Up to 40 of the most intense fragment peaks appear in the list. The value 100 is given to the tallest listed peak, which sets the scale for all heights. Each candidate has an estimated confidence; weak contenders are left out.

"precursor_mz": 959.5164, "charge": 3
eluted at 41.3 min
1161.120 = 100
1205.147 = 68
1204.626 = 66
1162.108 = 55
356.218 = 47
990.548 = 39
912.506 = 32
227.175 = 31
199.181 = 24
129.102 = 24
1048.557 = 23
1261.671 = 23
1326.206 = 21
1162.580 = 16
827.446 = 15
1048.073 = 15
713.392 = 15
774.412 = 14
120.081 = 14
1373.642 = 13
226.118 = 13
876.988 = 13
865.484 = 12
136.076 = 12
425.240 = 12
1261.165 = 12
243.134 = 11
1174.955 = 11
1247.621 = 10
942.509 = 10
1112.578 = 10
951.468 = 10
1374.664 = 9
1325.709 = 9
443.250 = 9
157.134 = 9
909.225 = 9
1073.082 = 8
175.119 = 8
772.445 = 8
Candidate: ILEISPEDGVAVVEPGVITADLQREAR - almost certain, 99%
Molecular formula: C125H210N34O43; Calculated mass: 2875.5291 Da; Precursor mass error: -0.6 ppm; Bond coverage: 13 of 26; Neutral mass: 2875.527 Da; Order taken from the database: G9-V10, V13-E14, P15-D21, L22-A26
Assignments: 175.12 = y1+; 199.18 = a2+; 227.18 = b2+; 243.13 = internal LE; 356.22 = b3+; 425.24 = internal VVEP; 443.25 = internal LEIS; 713.39 = y13++; 772.45 = y6+; 827.45 = y15++; 876.99 = y16++; 912.51 = y17++; 990.55 = y19++; 1048.07 = y20++; 1112.58 = y21++; 1161.12 = y22++; 1204.63 = y23++; 1261.17 = y24++; 1261.67 = y24++ M+1; 1325.71 = y25++; 1326.21 = y25++ M+1

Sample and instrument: In terms of species, the sample is from Akkermansia muciniphila ATCC BAA-835. Experimental condition: strain: MucT (ATCC BAA-835); material: cells; medium: basal medium; treatment: vehicle control; time: 12 h. Enzymatic digestion was performed using trypsin. Setup: Orbitrap Exploris 480, HCD.